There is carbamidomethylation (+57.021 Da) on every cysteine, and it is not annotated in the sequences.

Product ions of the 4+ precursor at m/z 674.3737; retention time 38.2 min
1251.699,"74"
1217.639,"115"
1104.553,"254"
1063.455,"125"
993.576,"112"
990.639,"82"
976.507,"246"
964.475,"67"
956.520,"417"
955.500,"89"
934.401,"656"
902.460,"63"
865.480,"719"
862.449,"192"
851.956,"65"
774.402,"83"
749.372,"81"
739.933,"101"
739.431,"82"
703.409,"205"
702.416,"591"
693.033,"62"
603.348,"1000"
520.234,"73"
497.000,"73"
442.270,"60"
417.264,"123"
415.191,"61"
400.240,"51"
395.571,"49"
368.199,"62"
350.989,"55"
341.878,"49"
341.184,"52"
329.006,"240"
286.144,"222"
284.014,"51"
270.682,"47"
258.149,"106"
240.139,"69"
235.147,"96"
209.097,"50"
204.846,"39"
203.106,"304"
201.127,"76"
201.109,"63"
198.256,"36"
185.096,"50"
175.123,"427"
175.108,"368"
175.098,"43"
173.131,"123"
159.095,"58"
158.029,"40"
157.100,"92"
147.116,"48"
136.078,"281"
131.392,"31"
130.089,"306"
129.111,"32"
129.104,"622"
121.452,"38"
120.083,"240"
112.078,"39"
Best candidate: TTNERFLNQIKVQEKYVWNKR
Confidence: 0.99
Competing matches: n/a
Mods: none | Monoisotopic mass: 2693.4402 Da | Precursor error: +9.5 ppm | Backbone bonds with an ion: 12 of 20 | Protein's organism: Homo sapiens
Annotated peaks: 120.083 (immonium F), 136.078 (immonium Y), 159.095 (immonium W), 175.108 (a2), 175.123 (y1), 185.096 (b2-H2O), 203.106 (b2), 240.139 (internal-EK-H2O), 258.149 (internal-EK), 400.240 (y3-NH3), 417.264 (y3), 603.348 (y4), 702.416 (y5), 739.431 (y11^2+), 739.933 (y11^2+ iso1), 749.372 (b6), 862.449 (b7), 865.480 (y6), 976.507 (b8), 993.576 (y7), 1104.553 (b9), 1217.639 (b10), 1251.699 (b20-H2O^2+)

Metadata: Sample from Homo sapiens. The proteins had been digested by trypsin. These are HCD spectra.